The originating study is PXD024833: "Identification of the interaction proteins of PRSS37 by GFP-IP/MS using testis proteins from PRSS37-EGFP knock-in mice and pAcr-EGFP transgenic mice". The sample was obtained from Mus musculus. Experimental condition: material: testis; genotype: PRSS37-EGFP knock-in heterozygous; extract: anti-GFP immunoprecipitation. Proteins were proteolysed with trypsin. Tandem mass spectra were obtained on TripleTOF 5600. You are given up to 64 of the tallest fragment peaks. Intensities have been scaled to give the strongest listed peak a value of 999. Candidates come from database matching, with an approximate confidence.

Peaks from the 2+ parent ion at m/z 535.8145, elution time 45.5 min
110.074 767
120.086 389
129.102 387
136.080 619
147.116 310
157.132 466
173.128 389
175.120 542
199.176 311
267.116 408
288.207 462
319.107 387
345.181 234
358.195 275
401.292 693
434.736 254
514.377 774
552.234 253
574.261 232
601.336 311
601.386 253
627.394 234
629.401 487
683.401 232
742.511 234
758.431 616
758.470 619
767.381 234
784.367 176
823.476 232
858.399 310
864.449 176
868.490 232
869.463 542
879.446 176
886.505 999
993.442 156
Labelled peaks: 175.120 -> y1 | 288.207 -> y2 | 401.292 -> y3 | 514.377 -> y4 | 629.401 -> y5 | 758.431 -> y6 | 886.505 -> y7 | 868.490 -> y7-H2O | 869.463 -> y7-NH3 | 157.132 -> a2
Possible sequences:
#1 ALQEDILLR (very high, 99%)
Theoretical neutral mass: 1069.6132 Da
Precursor error: +1.2 ppm
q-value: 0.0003
Observed mass: 1069.614 Da